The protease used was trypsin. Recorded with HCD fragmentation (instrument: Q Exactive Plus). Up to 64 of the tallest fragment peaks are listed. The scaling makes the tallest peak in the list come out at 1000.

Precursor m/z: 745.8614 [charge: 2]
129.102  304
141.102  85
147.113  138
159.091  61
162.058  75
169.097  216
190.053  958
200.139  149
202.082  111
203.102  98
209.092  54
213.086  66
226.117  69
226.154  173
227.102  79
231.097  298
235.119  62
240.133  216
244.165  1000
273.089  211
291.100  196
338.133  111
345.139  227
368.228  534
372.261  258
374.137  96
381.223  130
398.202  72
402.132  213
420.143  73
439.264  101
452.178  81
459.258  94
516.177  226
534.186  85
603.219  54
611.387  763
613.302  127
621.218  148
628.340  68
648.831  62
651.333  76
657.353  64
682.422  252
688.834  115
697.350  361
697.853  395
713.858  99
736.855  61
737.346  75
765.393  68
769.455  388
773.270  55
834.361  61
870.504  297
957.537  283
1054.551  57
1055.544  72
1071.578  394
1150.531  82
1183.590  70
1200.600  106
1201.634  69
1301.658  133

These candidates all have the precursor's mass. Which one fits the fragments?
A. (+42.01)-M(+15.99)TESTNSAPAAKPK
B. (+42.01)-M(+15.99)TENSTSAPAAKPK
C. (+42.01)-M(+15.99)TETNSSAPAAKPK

B; (+42.01)-M(+15.99)TENSTSAPAAKPK.

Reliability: 99%
Fragment matches: 129.102 [y1-H2O]; 141.102 [int(AP-CO)]; 147.113 [y1]; 162.058 [a1]; 169.097 [int(AP)]; 190.053 [b1]; 200.139 [int(AK)]; 202.082 [int(NS)]; 203.102 [int(TE-CO)]; 213.086 [int(TE-H2O)]; 226.154 [y2-H2O]; 227.102 [b2-CH4SO]; 231.097 [int(TE)]; 240.133 [int(APA)]; 244.165 [y2]; 273.089 [b2-H2O]; 291.100 [b2]; 345.139 [int(TEN)]; 368.228 [int(PAAK)]; 372.261 [y3]; 402.132 [b3-H2O]; 420.143 [b3]; 516.177 [b4-H2O]; 534.186 [b4]; 611.387 [y6]; 621.218 [b5]; 651.333 [y13++]; 682.422 [y7]; 713.858 [prec-CH4SO++]; 736.855 [prec-H2O++]; 737.346 [prec-NH3++]; 769.455 [y8]; 870.504 [y9]; 957.537 [y10]; 1054.551 [y11-NH3]; 1071.578 [y11]; 1183.590 [y12-NH3]; 1301.658 [y13]